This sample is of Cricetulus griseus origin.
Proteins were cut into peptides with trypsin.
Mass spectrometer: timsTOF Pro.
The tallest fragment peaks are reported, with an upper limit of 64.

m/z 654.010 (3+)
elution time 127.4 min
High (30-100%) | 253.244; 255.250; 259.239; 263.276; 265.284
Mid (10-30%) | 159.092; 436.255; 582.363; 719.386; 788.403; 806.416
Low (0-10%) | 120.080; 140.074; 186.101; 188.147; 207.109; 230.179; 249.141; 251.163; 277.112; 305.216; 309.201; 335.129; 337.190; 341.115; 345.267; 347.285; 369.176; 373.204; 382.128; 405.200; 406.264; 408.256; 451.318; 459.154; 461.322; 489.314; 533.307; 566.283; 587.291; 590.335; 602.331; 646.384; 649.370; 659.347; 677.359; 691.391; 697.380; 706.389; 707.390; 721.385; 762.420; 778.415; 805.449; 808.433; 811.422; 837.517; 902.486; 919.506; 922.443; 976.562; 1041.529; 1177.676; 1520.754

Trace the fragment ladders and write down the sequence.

The precursor ion (m/z 654.010, charge 3+) has a neutral mass of 1959.008 Da.

y-ion series, C-terminus onward, starting at 19.018 (water plus a proton):
y1 451.318: +432.300 = K(+304.21)
y2 582.363: +131.045 = M
y3 697.380: +115.017 = D
y4 811.422: +114.042 = N
y6 1041.529: +230.107 = maybe E + T, or M + V; order not shown
MH+ minus the last y ion: 918.49 = an unread stretch

For the b series, read from the N-terminus and start from a proton (1.007):
b1 436.255: +435.248 = M with the terminal +304.21
b2 533.307: +97.052 = P
b3 719.386: +186.079 = W
b4 806.416: +87.030 = S
b5 919.506: +113.090 = L/I

Result: [TMTpro]-MPWSL{230.107}NDMK[TMTpro], incomplete where a mass is shown. Leu and Ile weigh the same, so both are written L.

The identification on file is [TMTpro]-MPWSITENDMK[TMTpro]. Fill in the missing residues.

TE weighs 230.090, for the gap of 230.107.
The peptide's calculated mass is 1959.009 Da.

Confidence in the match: very high
Annotation:
mz,ion
436.255,b1
806.416,b4
788.403,b4-H2O
719.386,b3
159.092,immonium W
582.363,y2
691.391,a3
451.318,y1
697.380,y3
408.256,a1
811.422,y4
305.216,intact tag
533.307,b2
1041.529,y6
919.506,b5